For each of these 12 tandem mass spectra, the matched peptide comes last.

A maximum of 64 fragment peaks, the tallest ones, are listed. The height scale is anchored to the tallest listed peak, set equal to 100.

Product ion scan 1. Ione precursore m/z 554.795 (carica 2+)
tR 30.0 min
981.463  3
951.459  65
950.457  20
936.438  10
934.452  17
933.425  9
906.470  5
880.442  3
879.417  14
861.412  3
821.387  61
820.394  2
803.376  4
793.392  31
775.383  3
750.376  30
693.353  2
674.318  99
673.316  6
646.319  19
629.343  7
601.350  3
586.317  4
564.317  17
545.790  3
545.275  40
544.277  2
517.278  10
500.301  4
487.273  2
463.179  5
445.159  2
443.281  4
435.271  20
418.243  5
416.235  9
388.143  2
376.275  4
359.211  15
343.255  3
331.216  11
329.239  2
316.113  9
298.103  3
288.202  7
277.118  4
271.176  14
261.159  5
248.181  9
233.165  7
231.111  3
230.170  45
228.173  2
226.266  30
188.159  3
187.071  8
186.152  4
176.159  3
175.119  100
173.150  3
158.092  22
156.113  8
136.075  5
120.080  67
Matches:
  [TMT6plex]-EGEEFIR - 0.99
Backbone bonds with an ion: 6 of 6; Species: Homo sapiens; Precursor neutral mass: 1107.575 Da; Order not shown by the fragments: none
Peaks accounted for: 175.119 y1; 288.202 y2; 435.271 y3; 564.317 y4; 693.353 y5; 750.376 y6; 359.211 b1; 416.235 b2; 545.275 b3; 674.318 b4; 821.387 b5; 158.092 y1-NH3; 271.176 y2-NH3; 418.243 y3-NH3; 803.376 b5-H2O; 331.216 a1; 517.278 a3; 646.319 a4; 793.392 a5; 545.790 p-H2O++; 187.071 internal-GE; 233.165 internal-FI-CO; 261.159 internal-FI; 277.118 internal-EF; 298.103 internal-GEE-H2O; 316.113 internal-GEE; 463.179 internal-GEEF; 120.080 immonium F; 230.170 cleaved tag

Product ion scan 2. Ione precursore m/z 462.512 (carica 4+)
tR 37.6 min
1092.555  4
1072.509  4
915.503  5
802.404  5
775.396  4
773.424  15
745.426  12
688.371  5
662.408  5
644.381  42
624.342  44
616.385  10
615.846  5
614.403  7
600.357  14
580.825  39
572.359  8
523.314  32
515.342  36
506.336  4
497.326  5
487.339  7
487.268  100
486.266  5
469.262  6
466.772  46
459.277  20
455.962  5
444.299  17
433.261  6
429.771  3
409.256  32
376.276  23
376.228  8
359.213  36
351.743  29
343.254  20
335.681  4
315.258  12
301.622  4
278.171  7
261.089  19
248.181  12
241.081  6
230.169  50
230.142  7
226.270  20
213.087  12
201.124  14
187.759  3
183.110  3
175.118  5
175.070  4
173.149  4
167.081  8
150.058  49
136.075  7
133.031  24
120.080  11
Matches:
  [TMT6plex]-EQISDIDDAVRK[TMT6plex] - 0.99
Backbone bonds with an ion: 9 of 11; Species: Homo sapiens; Precursor neutral mass: 1846.019 Da; Order not shown by the fragments: A9-R11
Peaks accounted for: 376.276 y1; 351.743 y4++; 409.256 y5++; 466.772 y6++; 523.314 y7++; 580.825 y8++; 624.342 y9++; 359.213 b1; 487.268 b2; 600.357 b3; 802.404 b5; 915.503 b6; 515.342 y2-NH3; 469.262 b2-H2O; 459.277 a2; 572.359 a3; 201.124 internal-IS; 230.169 cleaved tag

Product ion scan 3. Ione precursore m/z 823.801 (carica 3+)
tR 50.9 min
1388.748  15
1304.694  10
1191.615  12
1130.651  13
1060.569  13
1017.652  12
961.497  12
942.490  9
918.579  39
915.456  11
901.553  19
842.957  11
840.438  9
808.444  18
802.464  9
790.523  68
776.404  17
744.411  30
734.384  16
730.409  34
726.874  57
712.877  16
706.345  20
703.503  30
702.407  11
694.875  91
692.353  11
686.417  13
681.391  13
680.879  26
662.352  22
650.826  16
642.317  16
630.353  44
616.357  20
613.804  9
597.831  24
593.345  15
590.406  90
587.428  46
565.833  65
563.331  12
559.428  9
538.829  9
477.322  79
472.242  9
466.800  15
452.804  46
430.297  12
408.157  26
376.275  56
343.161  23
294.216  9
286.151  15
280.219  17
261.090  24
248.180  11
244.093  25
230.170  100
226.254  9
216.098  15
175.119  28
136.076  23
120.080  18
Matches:
  [TMT6plex]-K[TMT6plex]PTFM[Oxidation]DEEVQSILTK[TMT6plex] - 0.99
Backbone bonds with an ion: 10 of 14; Species: Homo sapiens; Precursor neutral mass: 2468.381 Da; Order not shown by the fragments: P2-F4, M5-D6, S11-I12
Peaks accounted for: 376.275 y1; 477.322 y2; 590.406 y3; 790.523 y5; 918.579 y6; 1017.652 y7; 587.428 b1; 294.216 b1++; 466.800 b4++; 597.831 b6++; 662.352 b7++; 726.874 b8++; 776.404 b9++; 840.438 b10++; 901.553 y6-NH3; 1130.651 b6-CH4SO; 1388.748 b8-CH4SO; 559.428 a1; 802.464 p-CH4SO+++; 120.080 immonium F; 230.170 cleaved tag

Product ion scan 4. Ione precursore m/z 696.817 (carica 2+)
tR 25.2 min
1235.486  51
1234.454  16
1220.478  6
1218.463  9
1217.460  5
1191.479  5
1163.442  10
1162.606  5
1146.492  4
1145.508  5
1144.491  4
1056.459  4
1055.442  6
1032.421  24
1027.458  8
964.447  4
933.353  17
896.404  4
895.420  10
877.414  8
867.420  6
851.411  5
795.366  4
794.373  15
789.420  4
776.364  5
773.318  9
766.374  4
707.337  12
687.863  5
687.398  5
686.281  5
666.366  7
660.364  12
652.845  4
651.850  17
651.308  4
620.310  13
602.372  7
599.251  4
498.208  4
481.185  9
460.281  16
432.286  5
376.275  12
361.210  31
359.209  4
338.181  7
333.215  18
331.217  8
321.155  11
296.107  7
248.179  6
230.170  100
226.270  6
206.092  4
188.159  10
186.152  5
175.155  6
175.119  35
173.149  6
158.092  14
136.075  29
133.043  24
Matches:
  [TMT6plex]-MVC[Carbamidomethyl]SSTC[Carbamidomethyl]YR - 0.99
Backbone bonds with an ion: 8 of 8; Species: Homo sapiens; Precursor neutral mass: 1391.619 Da; Order not shown by the fragments: none
Peaks accounted for: 175.119 y1; 338.181 y2; 498.208 y3; 599.251 y4; 686.281 y5; 773.318 y6; 933.353 y7; 1032.421 y8; 361.210 b1; 460.281 b2; 620.310 b3; 707.337 b4; 794.373 b5; 895.420 b6; 1055.442 b7; 158.092 y1-NH3; 321.155 y2-NH3; 481.185 y3-NH3; 776.364 b5-H2O; 877.414 b6-H2O; 333.215 a1; 432.286 a2; 766.374 a5; 867.420 a6; 1027.458 a7; 133.043 immonium C(cam); 136.075 immonium Y; 230.170 cleaved tag

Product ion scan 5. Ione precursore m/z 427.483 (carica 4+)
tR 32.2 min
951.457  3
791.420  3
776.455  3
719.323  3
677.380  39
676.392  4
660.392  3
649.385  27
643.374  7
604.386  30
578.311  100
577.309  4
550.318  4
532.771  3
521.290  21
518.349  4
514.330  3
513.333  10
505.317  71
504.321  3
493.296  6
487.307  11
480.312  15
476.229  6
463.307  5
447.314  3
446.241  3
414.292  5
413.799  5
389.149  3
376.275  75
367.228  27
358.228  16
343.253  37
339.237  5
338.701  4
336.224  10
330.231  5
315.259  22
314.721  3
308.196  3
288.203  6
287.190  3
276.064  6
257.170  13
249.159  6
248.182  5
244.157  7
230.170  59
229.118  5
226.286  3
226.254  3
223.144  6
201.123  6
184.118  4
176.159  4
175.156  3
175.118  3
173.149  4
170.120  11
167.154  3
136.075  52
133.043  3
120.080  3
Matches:
  [TMT6plex]-HLYIC[Carbamidomethyl]DYHK[TMT6plex] - 0.99
Backbone bonds with an ion: 8 of 8; Species: Homo sapiens; Precursor neutral mass: 1705.903 Da; Order not shown by the fragments: none
Peaks accounted for: 376.275 y1; 513.333 y2; 257.170 y2++; 676.392 y3; 338.701 y3++; 791.420 y4; 951.457 y5; 476.229 y5++; 532.771 y6++; 367.228 b1; 184.118 b1++; 480.312 b2; 643.374 b3; 339.237 a1; 389.149 internal-IC[Carbamidomethyl]D; 133.043 immonium C(cam); 136.075 immonium Y; 230.170 cleaved tag

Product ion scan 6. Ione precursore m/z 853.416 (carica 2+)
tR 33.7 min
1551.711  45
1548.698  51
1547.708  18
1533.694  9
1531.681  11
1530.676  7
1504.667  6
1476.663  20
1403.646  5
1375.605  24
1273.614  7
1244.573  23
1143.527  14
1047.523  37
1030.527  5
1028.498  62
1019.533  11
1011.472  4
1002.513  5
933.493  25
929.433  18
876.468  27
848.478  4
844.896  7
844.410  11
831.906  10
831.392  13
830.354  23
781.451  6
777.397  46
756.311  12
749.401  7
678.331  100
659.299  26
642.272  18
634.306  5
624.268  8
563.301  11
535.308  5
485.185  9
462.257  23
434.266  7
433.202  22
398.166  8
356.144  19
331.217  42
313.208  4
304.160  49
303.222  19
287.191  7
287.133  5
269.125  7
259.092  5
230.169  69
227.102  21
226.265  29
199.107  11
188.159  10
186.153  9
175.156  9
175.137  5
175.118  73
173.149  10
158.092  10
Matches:
  [TMT6plex]-TMTDVVGNPEEER - 0.99
Backbone bonds with an ion: 11 of 12; Species: Homo sapiens; Precursor neutral mass: 1704.817 Da; Order not shown by the fragments: P9-E10
Peaks accounted for: 175.118 y1; 304.160 y2; 433.202 y3; 659.299 y5; 830.354 y7; 929.433 y8; 1028.498 y9; 1143.527 y10; 1244.573 y11; 1375.605 y12; 331.217 b1; 462.257 b2; 563.301 b3; 678.331 b4; 777.397 b5; 876.468 b6; 933.493 b7; 1047.523 b8; 1273.614 b10; 158.092 y1-NH3; 287.133 y2-NH3; 642.272 y5-NH3; 756.311 y6-NH3; 1011.472 y9-NH3; 303.222 a1; 434.266 a2; 535.308 a3; 749.401 a5; 848.478 a6; 1019.533 a8; 844.410 p-H2O++; 844.896 p-NH3++; 199.107 internal-PE-CO; 227.102 internal-PE; 259.092 internal-EE; 269.125 internal-GNP; 356.144 internal-PEE; 398.166 internal-GNPE; 485.185 internal-PEEE; 230.169 cleaved tag

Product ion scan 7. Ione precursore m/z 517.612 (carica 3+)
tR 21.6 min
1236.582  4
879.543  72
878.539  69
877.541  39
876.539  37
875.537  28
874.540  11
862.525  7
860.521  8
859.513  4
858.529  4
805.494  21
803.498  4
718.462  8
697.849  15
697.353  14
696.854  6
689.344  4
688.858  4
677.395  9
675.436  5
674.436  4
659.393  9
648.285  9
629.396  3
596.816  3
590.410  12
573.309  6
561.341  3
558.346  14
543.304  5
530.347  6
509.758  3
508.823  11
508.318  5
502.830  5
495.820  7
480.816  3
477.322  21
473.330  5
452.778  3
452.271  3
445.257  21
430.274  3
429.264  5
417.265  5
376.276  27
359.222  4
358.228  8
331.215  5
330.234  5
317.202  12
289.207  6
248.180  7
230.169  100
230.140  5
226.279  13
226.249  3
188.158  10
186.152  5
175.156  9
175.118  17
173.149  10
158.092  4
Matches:
  [TMT6plex]-EC[Carbamidomethyl]ELEK[TMT6plex]ER - 0.90
Backbone bonds with an ion: 4 of 7; Species: Homo sapiens; Precursor neutral mass: 1549.814 Da; Order not shown by the fragments: C2-E3, L4-E5, K6-E7
Peaks accounted for: 175.118 y1; 331.215 y3++; 452.271 y5++; 596.816 y7++; 648.285 b3; 688.858 b7++; 158.092 y1-NH3; 230.169 cleaved tag

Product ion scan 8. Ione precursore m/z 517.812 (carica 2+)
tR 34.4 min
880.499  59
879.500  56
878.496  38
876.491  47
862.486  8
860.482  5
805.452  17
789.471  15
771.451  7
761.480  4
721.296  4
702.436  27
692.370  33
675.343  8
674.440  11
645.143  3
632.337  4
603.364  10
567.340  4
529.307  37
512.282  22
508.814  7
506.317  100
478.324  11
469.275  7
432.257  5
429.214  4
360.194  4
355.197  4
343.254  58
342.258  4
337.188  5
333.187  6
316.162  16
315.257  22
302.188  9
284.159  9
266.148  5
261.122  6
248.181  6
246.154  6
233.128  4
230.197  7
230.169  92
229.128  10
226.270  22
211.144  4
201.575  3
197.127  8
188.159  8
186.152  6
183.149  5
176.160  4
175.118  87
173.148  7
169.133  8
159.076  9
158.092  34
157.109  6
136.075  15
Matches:
  [TMT6plex]-LYPVSAR - 0.99
Backbone bonds with an ion: 6 of 6; Species: Homo sapiens; Precursor neutral mass: 1033.609 Da; Order not shown by the fragments: none
Peaks accounted for: 175.118 y1; 246.154 y2; 333.187 y3; 432.257 y4; 529.307 y5; 692.370 y6; 343.254 b1; 506.317 b2; 603.364 b3; 702.436 b4; 789.471 b5; 157.109 y1-H2O; 158.092 y1-NH3; 229.128 y2-NH3; 316.162 y3-NH3; 512.282 y5-NH3; 675.343 y6-NH3; 771.451 b5-H2O; 315.257 a1; 478.324 a2; 674.440 a4; 159.076 internal-SA; 169.133 internal-PV-CO; 197.127 internal-PV; 233.128 internal-YP-CO; 261.122 internal-YP; 266.148 internal-PVS-H2O; 284.159 internal-PVS; 355.197 internal-PVSA; 136.075 immonium Y; 230.169 cleaved tag

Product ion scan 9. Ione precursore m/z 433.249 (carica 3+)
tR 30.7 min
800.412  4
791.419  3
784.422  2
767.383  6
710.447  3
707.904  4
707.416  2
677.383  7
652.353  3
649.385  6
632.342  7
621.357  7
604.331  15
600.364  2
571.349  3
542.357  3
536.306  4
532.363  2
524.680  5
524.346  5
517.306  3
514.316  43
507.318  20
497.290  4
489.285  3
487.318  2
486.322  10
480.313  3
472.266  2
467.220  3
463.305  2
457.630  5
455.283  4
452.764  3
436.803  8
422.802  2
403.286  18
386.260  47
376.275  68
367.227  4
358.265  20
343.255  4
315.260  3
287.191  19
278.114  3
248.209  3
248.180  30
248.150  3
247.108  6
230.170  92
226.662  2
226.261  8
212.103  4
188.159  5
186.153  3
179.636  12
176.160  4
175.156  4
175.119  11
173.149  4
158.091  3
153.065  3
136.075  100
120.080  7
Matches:
  [TMT6plex]-GVQYNMK[TMT6plex] - 0.99
Backbone bonds with an ion: 6 of 6; Species: Homo sapiens; Precursor neutral mass: 1296.725 Da; Order not shown by the fragments: none
Peaks accounted for: 376.275 y1; 507.318 y2; 621.357 y3; 784.422 y4; 287.191 b1; 386.260 b2; 514.316 b3; 677.383 b4; 791.419 b5; 604.331 y3-NH3; 497.290 b3-NH3; 358.265 a2; 486.322 a3; 649.385 a4; 278.114 internal-YN; 136.075 immonium Y; 230.170 cleaved tag

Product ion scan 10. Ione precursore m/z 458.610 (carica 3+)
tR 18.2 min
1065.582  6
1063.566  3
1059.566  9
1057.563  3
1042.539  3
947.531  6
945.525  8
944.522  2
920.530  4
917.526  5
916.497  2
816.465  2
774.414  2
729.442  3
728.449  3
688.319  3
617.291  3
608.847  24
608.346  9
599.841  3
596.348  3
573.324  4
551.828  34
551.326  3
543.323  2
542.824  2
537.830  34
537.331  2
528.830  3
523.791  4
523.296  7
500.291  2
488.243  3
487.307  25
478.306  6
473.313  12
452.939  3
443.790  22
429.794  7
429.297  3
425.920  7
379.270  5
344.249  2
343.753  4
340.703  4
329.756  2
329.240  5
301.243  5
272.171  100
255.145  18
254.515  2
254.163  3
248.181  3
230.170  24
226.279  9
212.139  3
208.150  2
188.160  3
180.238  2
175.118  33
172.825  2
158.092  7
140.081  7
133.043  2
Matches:
  [TMT6plex]-VK[TMT6plex]AESEPR - 0.99
Backbone bonds with an ion: 7 of 7; Species: Homo sapiens; Precursor neutral mass: 1372.808 Da; Order not shown by the fragments: none
Peaks accounted for: 175.118 y1; 272.171 y2; 488.243 y4; 617.291 y5; 688.319 y6; 523.296 y7++; 329.240 b1; 343.753 b2++; 379.270 b3++; 443.790 b4++; 487.307 b5++; 551.828 b6++; 158.092 y1-NH3; 254.163 y2-H2O; 255.145 y2-NH3; 478.306 b5-H2O++; 542.824 b6-H2O++; 543.323 b6-NH3++; 301.243 a1; 452.939 p-NH3+++; 230.170 cleaved tag

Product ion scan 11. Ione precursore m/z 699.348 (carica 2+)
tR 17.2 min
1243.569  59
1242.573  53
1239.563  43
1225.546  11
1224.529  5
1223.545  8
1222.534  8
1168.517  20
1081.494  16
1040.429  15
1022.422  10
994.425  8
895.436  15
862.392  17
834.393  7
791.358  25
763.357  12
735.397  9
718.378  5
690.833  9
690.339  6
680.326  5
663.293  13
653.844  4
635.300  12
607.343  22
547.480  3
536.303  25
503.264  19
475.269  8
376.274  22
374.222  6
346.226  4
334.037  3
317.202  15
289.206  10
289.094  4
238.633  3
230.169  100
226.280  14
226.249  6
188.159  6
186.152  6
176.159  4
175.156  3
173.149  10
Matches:
  [TMT6plex]-SGEC[Carbamidomethyl]QAC[Carbamidomethyl]K[TMT6plex] - 0.99
Backbone bonds with an ion: 7 of 7; Species: Homo sapiens; Precursor neutral mass: 1396.681 Da; Order not shown by the fragments: none
Peaks accounted for: 376.274 y1; 536.303 y2; 607.343 y3; 735.397 y4; 895.436 y5; 1081.494 y7; 317.202 b1; 374.222 b2; 503.264 b3; 663.293 b4; 791.358 b5; 862.392 b6; 1022.422 b7; 718.378 y4-NH3; 289.206 a1; 346.226 a2; 475.269 a3; 635.300 a4; 763.357 a5; 834.393 a6; 994.425 a7; 690.339 p-H2O++; 690.833 p-NH3++; 230.169 cleaved tag

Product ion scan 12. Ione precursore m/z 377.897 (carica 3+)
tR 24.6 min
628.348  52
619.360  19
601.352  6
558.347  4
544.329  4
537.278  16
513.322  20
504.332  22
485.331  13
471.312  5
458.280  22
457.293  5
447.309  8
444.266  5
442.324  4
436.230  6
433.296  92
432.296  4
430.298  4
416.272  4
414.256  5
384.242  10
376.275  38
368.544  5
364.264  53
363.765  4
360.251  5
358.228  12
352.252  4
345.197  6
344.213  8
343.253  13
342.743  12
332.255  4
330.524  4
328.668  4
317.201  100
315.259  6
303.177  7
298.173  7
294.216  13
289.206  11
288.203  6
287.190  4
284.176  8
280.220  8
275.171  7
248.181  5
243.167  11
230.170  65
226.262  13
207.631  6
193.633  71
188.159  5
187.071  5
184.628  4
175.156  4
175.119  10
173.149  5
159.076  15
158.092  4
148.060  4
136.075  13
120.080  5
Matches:
  [TMT6plex]-SPVDAGK[TMT6plex] - 0.99
Backbone bonds with an ion: 6 of 6; Species: Homo sapiens; Precursor neutral mass: 1130.669 Da; Order not shown by the fragments: none
Peaks accounted for: 376.275 y1; 433.296 y2; 504.332 y3; 619.360 y4; 317.201 b1; 414.256 b2; 513.322 b3; 628.348 b4; 416.272 y2-NH3; 601.352 y4-H2O; 289.206 a1; 485.331 a3; 159.076 internal-DA-CO; 187.071 internal-DA; 230.170 cleaved tag

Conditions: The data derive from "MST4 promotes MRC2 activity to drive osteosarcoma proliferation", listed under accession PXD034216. Taxon: Homo sapiens. Recorded for this sample: strain: SaOS-2; material: osteosarcoma cells; tmt mix: MST4 overexpression and empty vector control, three replicates each. Proteins were subjected to digestion with trypsin. The instrument was Orbitrap Fusion, and the fragmentation method was HCD.